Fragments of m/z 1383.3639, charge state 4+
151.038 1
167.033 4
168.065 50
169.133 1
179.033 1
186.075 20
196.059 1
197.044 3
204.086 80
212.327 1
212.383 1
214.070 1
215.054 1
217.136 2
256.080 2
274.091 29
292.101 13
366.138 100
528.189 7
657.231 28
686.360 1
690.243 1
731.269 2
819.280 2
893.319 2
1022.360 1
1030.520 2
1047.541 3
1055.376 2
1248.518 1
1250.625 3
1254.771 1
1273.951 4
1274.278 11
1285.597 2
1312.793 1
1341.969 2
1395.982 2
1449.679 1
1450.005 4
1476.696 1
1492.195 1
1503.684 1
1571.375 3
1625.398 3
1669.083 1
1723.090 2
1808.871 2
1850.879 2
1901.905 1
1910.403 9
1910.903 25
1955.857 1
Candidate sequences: not identified
Measured neutral mass: 5529.426 Da

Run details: Protein digestion was performed with trypsin. Frag. method: HCD.